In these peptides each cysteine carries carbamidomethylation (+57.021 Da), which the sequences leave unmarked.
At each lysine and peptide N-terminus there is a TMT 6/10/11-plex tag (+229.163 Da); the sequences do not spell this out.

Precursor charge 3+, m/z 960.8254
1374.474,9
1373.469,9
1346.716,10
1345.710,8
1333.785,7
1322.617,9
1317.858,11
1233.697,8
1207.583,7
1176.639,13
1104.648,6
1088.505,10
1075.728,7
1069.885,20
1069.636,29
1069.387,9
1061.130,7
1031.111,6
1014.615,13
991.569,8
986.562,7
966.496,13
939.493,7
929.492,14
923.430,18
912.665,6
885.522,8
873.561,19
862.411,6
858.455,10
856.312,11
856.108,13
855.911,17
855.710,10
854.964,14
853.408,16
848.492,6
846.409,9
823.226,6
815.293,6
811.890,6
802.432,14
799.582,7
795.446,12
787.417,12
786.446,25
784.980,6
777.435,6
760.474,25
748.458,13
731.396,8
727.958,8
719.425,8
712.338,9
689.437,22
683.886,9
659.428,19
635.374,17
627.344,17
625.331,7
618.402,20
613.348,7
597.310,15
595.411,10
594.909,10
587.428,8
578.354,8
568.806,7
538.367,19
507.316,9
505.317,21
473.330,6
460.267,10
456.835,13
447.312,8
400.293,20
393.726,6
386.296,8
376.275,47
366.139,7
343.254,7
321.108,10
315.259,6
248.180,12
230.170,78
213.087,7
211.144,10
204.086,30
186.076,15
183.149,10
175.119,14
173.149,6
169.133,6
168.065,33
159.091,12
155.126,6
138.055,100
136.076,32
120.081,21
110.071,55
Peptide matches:
1. LWEEAAYDQSLPDFTHIQMK [very high]
Modifications: only the fixed ones
Formula: C126[13C]8H200N28[15N]2O38S
Monoisotopic mass: 2879.4570 Da
Share of listed intensity explained: 27%
Bonds covered: 12 of 19
Source protein: Barttin (Bsnd, Q8VIM4)
Location: 98-117
Precursor neutral mass: 2879.454 Da
Order not shown by the fragments: W2-E4, Y7-D8, Q9-L11, P12-F14
Annotated peaks:
376.275	y1
507.316	y2
635.374	y3
748.458	y4
885.522	y5
986.562	y6
1345.710	y9
343.254	b1
787.417	b4
858.455	b5
929.492	b6
1207.583	b8
315.259	a1
110.071	imm. H
120.081	imm. F
136.076	imm. Y
159.091	imm. W
230.170	cleaved tag
1346.716	y9 isotope

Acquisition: In terms of species, the sample is from Mus musculus. The sample: strain: C57BL/6N; sex: male and female mixed in TMT set. Cleaved with trypsin. Tandem mass spectra were obtained on Orbitrap Exploris 240 by means of HCD fragmentation.